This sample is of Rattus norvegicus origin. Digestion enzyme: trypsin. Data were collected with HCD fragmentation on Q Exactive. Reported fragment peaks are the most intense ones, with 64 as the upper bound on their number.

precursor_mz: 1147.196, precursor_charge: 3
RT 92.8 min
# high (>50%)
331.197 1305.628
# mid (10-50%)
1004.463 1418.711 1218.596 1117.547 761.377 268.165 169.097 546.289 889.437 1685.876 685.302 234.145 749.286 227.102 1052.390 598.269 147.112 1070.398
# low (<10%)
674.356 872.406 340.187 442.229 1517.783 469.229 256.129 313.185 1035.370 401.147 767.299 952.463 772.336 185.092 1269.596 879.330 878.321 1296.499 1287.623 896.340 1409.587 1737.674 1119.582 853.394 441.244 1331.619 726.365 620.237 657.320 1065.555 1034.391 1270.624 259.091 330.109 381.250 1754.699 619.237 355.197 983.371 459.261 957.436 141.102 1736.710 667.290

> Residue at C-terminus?
K, that is, lysine.

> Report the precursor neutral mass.
Neutral mass: 3438.566 Da; formula: (m/z − 1.00728) × 3.

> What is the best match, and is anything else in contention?
* EMSASNFESSPEIEESPAVLSTLDQSQSQPSK	99%

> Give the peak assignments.
| m/z | ion |
|---|---|
| 331.197 | y3 |
| 1305.628 | y12 |
| 1004.463 | y9 |
| 1418.711 | y13 |
| 1218.596 | y11 |
| 1117.547 | y10 |
| 761.377 | y7 |
| 268.165 | int PAV |
| 169.097 | int PA |
| 546.289 | y5 |
| 889.437 | y8 |
| 1685.876 | y16 |
| 685.302 | int PEIEES |
| 234.145 | y2 |
| 749.286 | b7-H2O |
| 227.102 | int PE |
| 1052.390 | b10-H2O |
| 598.269 | int PEIEE |
| 147.112 | y1 |
| 1070.398 | b10 |
| 674.356 | y6 |
| 872.406 | y8-NH3 |
| 340.187 | int PEI |
| 442.229 | y4-NH3 |
| 1517.783 | y14 |
| 469.229 | int PEIE |
| 256.129 | int SPA |
| 313.185 | y3-H2O |
| 401.147 | b4-H2O |
| 767.299 | b7 |
| 185.092 | int SP |
| 879.330 | b8-NH3 |
| 878.321 | b8-H2O |
| 1296.499 | b12 |
| 1287.623 | y12-H2O |
| 896.340 | b8 |
| 1409.587 | b13 |
| 1737.674 | b16-NH3 |
| 441.244 | y4-H2O |
| 620.237 | b6 |
| 657.320 | y6-NH3 |
| 259.091 | int EE |
| 330.109 | b3-H2O |
| 381.250 | int PAVL |
| 1754.699 | b16 |
| 355.197 | int SPAV |
| 983.371 | b9 |
| 459.261 | y4 |
| 141.102 | int PA-CO |
| 1736.710 | b16-H2O |

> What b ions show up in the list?
b6, b7, b8, b9, b10, b12, b13 and b16.